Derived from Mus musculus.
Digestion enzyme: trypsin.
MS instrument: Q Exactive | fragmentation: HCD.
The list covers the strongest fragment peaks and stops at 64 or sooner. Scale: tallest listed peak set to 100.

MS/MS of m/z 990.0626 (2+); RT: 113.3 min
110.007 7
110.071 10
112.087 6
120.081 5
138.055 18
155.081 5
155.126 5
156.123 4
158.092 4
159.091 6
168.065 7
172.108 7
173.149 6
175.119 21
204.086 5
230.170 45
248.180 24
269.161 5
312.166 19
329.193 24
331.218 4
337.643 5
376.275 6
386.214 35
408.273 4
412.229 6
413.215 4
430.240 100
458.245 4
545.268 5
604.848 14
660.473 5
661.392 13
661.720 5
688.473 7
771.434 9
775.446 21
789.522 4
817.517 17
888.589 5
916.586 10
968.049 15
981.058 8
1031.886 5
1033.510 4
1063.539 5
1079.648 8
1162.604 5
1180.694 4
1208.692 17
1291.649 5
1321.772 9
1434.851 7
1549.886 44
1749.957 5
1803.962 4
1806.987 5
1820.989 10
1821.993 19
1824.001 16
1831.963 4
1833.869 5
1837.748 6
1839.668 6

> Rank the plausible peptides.
[TMT6plex]-TK[TMT6plex]EVYELLDTPGR (0.99)

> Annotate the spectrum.
R-NH3 immonium = 112.09, int. PG = 155.08, y1-NH3 = 158.09, y1 = 175.12, whole tag = 230.17, y3-NH3 = 312.17, y3 = 329.19, b1 = 331.22, y4-H2O = 412.23, y4-NH3 = 413.22, y4 = 430.24, y5 = 545.27, b6^2 = 604.85, b7^2 = 661.39, b2 = 688.47, y7 = 771.43, b9^2 = 775.45, a3 = 789.52, b3 = 817.52, a4 = 888.59, b4 = 916.59, prec-H2O^2 = 981.06, y9 = 1063.54, b5 = 1079.65, y10 = 1162.60, a6 = 1180.69, b6 = 1208.69, y11 = 1291.65, b7 = 1321.77, b8 = 1434.85, b9 = 1549.89

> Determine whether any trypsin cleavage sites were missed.
Yes: after K2 (1 in all).

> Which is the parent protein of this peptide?
Bifunctional phosphoribosylaminoimidazole carboxylase/phosphoribosylaminoimidazole succinocarboxamide synthetase (Paics, Q9DCL9), residues 18 to 30.

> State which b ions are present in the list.
b1, b2, b3, b4, b5, b6, b7, b8 and b9.

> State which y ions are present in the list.
y1, y3, y4, y5, y7, y9, y10 and y11.